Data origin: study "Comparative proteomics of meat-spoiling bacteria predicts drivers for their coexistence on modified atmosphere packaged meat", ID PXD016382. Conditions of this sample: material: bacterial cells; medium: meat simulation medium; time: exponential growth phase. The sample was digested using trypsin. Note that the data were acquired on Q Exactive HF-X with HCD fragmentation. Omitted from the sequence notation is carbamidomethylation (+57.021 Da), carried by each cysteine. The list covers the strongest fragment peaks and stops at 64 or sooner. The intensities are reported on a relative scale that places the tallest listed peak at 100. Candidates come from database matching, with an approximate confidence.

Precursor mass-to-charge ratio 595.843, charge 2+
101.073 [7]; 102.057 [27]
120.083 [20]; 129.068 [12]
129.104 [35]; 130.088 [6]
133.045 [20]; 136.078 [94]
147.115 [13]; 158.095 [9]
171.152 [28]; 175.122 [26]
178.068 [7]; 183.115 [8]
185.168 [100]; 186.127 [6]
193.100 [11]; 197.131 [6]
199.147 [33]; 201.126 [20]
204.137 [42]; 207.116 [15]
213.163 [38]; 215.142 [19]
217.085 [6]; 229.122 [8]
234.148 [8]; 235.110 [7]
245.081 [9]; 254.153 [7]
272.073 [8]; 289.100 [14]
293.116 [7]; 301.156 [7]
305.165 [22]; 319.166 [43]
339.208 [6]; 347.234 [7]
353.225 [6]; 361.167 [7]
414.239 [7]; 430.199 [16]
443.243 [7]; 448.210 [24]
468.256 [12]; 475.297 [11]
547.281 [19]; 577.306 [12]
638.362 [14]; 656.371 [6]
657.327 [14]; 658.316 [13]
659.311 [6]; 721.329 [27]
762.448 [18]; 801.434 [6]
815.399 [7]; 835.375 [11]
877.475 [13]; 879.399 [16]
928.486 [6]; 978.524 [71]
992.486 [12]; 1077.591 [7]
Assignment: IVTDSTVQLSK
ID confidence: very strong
Alternative assignments: -
Modified residues: none | Chemical formula: C51H91N13O19 | Backbone bonds with an ion: 8 of 10 | Stretches of unproven order: S5-V7
Fragment annotation:
- 147.115: y1+
- 234.148: y2+
- 347.234: y3+
- 475.297: y4+
- 762.448: y7+
- 877.475: y8+
- 978.524: y9+
- 1077.591: y10+
- 213.163: b2+
- 129.104: y1-H2O+
- 130.088: y1-NH3+
- 185.168: a2+
- 101.073: imm(Q)